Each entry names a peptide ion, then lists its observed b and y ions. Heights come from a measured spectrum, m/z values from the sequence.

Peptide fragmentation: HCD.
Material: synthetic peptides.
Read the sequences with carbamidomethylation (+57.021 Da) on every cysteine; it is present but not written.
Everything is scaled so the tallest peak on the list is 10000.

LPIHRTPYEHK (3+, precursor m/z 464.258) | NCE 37
[147.113,4299] (y1)
[211.144,3201] (b2)
[284.172,6899] (y2)
[309.198,100] (b5++)
[324.228,100] (b3)
[337.169,100] (y5++)
[408.248,200] (b7++)
[413.214,800] (y3)
[461.287,100] (b4)
[465.743,700] (y7++)
[534.273,10000] (y8++)
[554.301,100] (b9++)
[576.278,700] (y4)
[590.815,5498] (y9++)
[639.341,2900] (y10++)
[673.330,1400] (y5)
[774.378,800] (y6)
[930.479,900] (y7)
[1067.538,1000] (y8)
[1107.595,400] (b9)
[1180.622,100] (y9)

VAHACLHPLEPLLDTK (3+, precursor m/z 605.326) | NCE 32
[147.113,2200] (y1)
[171.113,1000] (b2)
[248.160,10000] (y2)
[308.172,2900] (b3)
[343.708,300] (y6++)
[363.187,1400] (y3)
[379.209,800] (b4)
[395.195,1700] (b7++)
[443.721,400] (b8++)
[476.271,800] (y4)
[500.263,700] (b9++)
[513.297,3201] (y9++)
[539.240,900] (b5)
[564.785,1700] (b10++)
[581.827,400] (y10++)
[589.356,200] (y5)
[613.311,1000] (b11++)
[652.324,1899] (b6)
[669.853,800] (b12++)
[686.408,4299] (y6)
[718.384,500] (y12++)
[726.395,100] (b13++)
[753.903,2000] (y13++)
[783.909,800] (b14++)
[789.382,2200] (b7)
[815.451,1500] (y7)
[822.432,1200] (y14++)
[857.951,300] (y15++)
[928.535,800] (y8)
[999.519,200] (b9)
[1025.588,2300] (y9)
[1128.562,600] (b10)
[1162.647,100] (y10)

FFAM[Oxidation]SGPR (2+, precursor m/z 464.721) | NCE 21
[272.172,300] (y2)
[295.144,3201] (b2)
[317.652,700] (y6++)
[329.193,500] (y3)
[366.181,700] (b3)
[391.187,1200] (y7++)
[416.225,1200] (y4)
[513.217,300] (b4)
[563.261,1500] (y5)
[600.249,100] (b5)
[634.298,10000] (y6)
[781.366,1500] (y7)

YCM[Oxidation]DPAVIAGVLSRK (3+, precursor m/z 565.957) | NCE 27
[147.113,300] (y1)
[301.703,300] (y5++)
[303.214,200] (y2)
[324.101,2700] (b2)
[330.214,800] (y6++)
[365.732,1899] (y7++)
[390.246,1000] (y3)
[422.274,2100] (y8++)
[471.137,400] (b3)
[471.808,500] (y9++)
[503.330,2100] (y4)
[555.853,3899] (y11++)
[586.164,1100] (b4)
[602.398,900] (y5)
[613.367,2600] (y12++)
[659.420,7002] (y6)
[683.216,300] (b5)
[686.884,10000] (y13++)
[730.457,5801] (y7)
[754.253,3401] (b6)
[766.900,3301] (y14++)
[775.379,100] (b14++)
[843.541,2000] (y8)
[853.322,6401] (b7)
[942.609,300] (y9)
[966.406,600] (b8)
[1094.464,400] (b10)
[1110.699,300] (y11)

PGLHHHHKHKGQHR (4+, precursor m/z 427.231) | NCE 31
[155.081,1500] (b2)
[175.119,3999] (y1)
[249.133,400] (y4++)
[312.178,800] (y2)
[313.180,1801] (y5++)
[340.175,800] (b6++)
[343.193,2000] (y8+++)
[381.710,3799] (y6++)
[388.880,2400] (y9+++)
[403.888,900] (b10+++)
[405.224,1400] (b4)
[434.566,3101] (y10+++)
[440.236,700] (y3)
[445.757,1801] (y7++)
[472.752,1100] (b8++)
[480.252,3000] (y11+++)
[497.258,6802] (y4)
[514.286,4399] (y8++)
[517.947,1600] (y12+++)
[536.954,10000] (y13+++)
[542.283,1600] (b5)
[582.816,3501] (y9++)
[625.353,3601] (y5)
[651.345,3101] (y10++)
[679.342,800] (b6)
[762.412,2200] (y6)
[890.507,900] (y7)
[1027.566,500] (y8)

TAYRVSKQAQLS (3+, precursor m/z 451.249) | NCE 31
[106.050,9199] (y1)
[173.092,10000] (b2)
[219.134,4399] (y2)
[246.632,500] (b4++)
[467.759,5200] (b8++)
[492.257,2200] (b4)
[503.277,2100] (b9++)
[567.307,2100] (b10++)
[590.328,7598] (y10++)
[591.325,3201] (b5)
[625.846,4099] (y11++)
[678.357,4199] (b6)
[806.452,1700] (b7)
[934.510,1500] (b8)

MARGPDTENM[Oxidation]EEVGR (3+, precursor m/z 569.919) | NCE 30
[175.119,800] (y1)
[203.085,200] (b2)
[232.140,4900] (y2)
[314.647,700] (b6++)
[331.209,5200] (y3)
[359.186,1300] (b3)
[365.171,700] (b7++)
[368.668,1600] (y6++)
[416.207,800] (b4)
[425.690,1600] (y7++)
[429.692,1000] (b8++)
[460.251,7500] (y4)
[486.714,2300] (b9++)
[560.232,2100] (b10++)
[589.294,10000] (y5)
[624.753,500] (b11++)
[628.287,5298] (b6)
[729.335,3601] (b7)
[736.329,2800] (y6)
[753.336,500] (y13++)
[788.855,900] (y14++)
[850.372,4099] (y7)
[858.377,6499] (b8)
[972.420,2600] (b9)
[979.415,200] (y8)